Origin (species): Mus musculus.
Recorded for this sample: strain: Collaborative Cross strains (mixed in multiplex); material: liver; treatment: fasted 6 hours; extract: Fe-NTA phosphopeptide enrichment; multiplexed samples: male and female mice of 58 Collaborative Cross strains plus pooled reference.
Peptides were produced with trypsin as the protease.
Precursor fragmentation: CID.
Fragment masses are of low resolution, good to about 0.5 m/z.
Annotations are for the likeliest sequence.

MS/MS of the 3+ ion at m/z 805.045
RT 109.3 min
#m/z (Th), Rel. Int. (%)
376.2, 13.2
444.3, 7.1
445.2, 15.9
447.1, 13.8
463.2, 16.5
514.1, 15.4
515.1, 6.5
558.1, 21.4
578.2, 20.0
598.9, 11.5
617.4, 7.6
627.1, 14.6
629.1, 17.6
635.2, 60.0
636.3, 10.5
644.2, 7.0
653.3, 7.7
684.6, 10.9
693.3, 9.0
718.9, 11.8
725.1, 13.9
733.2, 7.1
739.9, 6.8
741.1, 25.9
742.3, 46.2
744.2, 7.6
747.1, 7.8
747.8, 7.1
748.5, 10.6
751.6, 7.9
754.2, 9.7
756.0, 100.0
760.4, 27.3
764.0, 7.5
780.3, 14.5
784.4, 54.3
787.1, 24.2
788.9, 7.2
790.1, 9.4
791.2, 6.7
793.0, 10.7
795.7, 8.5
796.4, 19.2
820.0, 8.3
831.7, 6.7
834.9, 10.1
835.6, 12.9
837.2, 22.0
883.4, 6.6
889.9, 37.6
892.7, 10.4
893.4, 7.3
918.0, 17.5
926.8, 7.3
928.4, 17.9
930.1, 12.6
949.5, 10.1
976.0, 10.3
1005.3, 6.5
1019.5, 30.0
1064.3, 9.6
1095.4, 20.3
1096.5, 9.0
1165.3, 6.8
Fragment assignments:
  376.2 y1 +K(tmt)
  463.2 y2 +S
  578.2 y3 +D
  635.2 y4 +G
  748.5 y5 +L
  742.3 y11++
  835.6 y13++ +GE
  928.4 y15++ +AD
  558.1 b5
  629.1 b6 +A
  744.2 b7 +D
  514.1 b10++ +GEP
  889.9 b16++
  1019.5 b19++ +GDS
  784.4 b15-H3PO4++
  926.8 b18-H3PO4++
  445.2 b4 or y2-H2O
  976.0 b18++ or y16-H2O++
  636.3 y4 isotope
Best candidate: (ac)-MEAALADGEPDRS(ph)SLLGDSK(tmt) (likely) or (ac)-MEAALADGEPDRSS(ph)LLGDSK(tmt) (unlikely)
The site of the modification is ambiguous.
Observed mass: 2412.113 Da